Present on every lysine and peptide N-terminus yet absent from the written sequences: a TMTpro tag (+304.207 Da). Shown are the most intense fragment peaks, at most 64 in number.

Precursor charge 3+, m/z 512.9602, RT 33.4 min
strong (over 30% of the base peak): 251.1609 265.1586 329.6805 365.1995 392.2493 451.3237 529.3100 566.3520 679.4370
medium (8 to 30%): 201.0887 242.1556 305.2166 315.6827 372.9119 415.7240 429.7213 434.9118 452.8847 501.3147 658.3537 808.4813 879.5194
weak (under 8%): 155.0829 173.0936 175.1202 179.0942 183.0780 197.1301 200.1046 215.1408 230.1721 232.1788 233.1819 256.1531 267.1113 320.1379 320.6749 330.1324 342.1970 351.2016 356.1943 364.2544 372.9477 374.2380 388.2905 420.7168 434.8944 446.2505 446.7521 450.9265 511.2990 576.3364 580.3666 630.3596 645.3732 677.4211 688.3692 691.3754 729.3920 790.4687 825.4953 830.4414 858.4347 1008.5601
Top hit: SHEAELDK, probability 99%
Formula: C54[13C]14H111N13[15N]4O22
Explained intensity: 73%
Bond coverage: 7 of 7
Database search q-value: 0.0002
Organism: Mus musculus
Order taken from the database: none
Ion assignments: [(329.6805, "b3²⁺"), (265.1586, "b2²⁺"), (365.1995, "b4²⁺"), (566.3520, "y2"), (529.3100, "b2"), (451.3237, "y1"), (392.2493, "b1"), (679.4370, "y3"), (429.7213, "b5²⁺"), (808.4813, "y4"), (658.3537, "b3"), (305.2166, "intact tag"), (501.3147, "a2"), (201.0887, "internal-EA"), (879.5194, "y5"), (183.0780, "internal-EA-H2O"), (858.4347, "b5"), (511.2990, "b2-H2O"), (729.3920, "b4"), (173.0936, "internal-EA-CO"), (256.1531, "b2-H2O²⁺"), (630.3596, "a3"), (790.4687, "y4-H2O"), (356.1943, "b4-H2O²⁺"), (267.1113, "internal-HE"), (364.2544, "a1"), (320.6749, "b3-H2O²⁺"), (830.4414, "a5"), (330.1324, "internal-EAE"), (420.7168, "b5-H2O²⁺"), (1008.5601, "y6")]

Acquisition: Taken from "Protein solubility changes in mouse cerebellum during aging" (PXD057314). Taxonomy: Mus musculus. Recorded for this sample: run type: fraction series; material: cerebellum; fraction: 42. Proteins were proteolysed with trypsin. Setup: Orbitrap Exploris 480, HCD.